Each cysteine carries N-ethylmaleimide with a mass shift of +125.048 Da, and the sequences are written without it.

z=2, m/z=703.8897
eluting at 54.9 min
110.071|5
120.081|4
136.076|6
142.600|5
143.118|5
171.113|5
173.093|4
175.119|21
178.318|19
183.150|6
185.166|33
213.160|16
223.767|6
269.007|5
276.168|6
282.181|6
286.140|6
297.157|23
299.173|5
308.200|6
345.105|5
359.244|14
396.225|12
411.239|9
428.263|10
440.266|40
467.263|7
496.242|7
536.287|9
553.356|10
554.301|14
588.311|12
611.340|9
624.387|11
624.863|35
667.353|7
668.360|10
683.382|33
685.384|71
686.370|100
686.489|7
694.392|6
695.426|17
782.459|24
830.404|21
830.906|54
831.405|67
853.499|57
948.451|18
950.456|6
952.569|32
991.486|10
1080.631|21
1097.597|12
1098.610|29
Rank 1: ASPAQVASAALPRPA
Certainty: toss-up, 50%
Could also be: ASPAQVASAAIPRPA [toss-up, 50%]
Observed mass: 1405.765 Da
Annotated peaks (top candidate):
853.499,y9
440.266,y4
624.863,y13 2+
952.569,y10
782.459,y8
297.157,int. PAQ
1080.631,y11
695.426,y7
554.301,b6
624.387,y6
553.356,y5
536.287,b6-H2O
467.263,int. PAQVA
299.173,int. AQV

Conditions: Species in the dataset: Yarrowia lipolytica and Rhodotorula toruloides. Recorded for this sample: strain: IFO0880; material: cells; method: label-free data-dependent acquisition, Orbitrap Fusion Lumos. The enzyme used for digestion was trypsin. Fragmentation method: HCD.